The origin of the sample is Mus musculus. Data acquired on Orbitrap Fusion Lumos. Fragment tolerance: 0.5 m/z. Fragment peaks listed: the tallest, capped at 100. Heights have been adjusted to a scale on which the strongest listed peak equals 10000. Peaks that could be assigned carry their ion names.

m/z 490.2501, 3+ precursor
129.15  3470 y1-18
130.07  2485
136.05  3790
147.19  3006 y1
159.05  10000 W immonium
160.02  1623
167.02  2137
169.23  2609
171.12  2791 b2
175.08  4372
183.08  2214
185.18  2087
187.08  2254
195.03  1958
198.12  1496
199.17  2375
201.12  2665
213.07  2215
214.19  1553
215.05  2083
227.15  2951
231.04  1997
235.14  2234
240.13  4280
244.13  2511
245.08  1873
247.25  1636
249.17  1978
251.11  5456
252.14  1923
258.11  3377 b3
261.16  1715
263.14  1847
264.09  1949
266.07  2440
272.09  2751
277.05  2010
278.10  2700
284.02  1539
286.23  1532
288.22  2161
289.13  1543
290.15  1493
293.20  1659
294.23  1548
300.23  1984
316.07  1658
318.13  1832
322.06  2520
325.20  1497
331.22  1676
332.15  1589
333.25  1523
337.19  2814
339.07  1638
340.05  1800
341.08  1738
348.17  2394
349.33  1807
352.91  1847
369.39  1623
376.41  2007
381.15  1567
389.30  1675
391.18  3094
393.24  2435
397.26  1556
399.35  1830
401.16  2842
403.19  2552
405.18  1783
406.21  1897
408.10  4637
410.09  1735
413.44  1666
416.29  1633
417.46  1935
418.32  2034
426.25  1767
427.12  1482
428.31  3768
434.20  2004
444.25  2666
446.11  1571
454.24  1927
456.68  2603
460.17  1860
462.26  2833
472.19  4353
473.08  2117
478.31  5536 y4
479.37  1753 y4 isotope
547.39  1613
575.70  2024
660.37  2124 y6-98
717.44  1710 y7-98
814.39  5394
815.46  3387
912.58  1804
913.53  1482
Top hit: LGSLWPGLS(+79.97)PPHK, probability 99%
Monoisotopic mass: 1467.7276 Da; Mass error: +0.6 ppm; Bonds covered: 4 of 12; Protein: Ubiquitin carboxyl-terminal hydrolase 33 (Usp33, Q8R5K2); Residues: 411-423; Order not shown by the fragments: L1-G2, L4-S9, P10-H12